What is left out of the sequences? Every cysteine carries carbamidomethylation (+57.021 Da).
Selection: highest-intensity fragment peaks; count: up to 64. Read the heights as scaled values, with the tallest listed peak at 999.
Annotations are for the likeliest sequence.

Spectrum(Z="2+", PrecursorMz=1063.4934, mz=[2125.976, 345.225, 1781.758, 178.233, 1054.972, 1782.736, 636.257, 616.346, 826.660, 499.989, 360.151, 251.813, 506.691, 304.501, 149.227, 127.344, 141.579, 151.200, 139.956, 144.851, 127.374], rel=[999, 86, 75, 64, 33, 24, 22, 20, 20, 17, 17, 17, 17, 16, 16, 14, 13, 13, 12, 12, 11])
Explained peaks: 345.225 (y3), 616.346 (y5), 636.257 (b5), 1781.758 (b14), 360.151 (b3-18), 1054.972 (precursor-17^2), 2125.976 (precursor)
Candidates: {"[Acetyl]-ATYEEFIQQNEDRDGIR": "60%", "another sequence or form": "40%"}
Neutral mass: 2124.972 Da

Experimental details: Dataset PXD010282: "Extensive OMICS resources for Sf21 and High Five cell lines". Species in the dataset: Spodoptera frugiperda and Trichoplusia ni. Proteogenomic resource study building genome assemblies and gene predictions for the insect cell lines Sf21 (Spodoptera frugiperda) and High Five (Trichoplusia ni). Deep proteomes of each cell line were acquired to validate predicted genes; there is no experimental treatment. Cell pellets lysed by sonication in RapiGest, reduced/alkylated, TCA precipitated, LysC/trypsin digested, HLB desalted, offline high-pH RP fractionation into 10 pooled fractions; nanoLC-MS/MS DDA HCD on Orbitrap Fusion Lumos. Sample details: strain: High Five; material: cells; extract: tryptic peptides, high pH reversed-phase prefractionated; method: MaxQuant Andromeda peak list, HCD FTMS. The protein sample was treated with trypsin for digestion. Note that fragments of known charge are reported as if singly charged.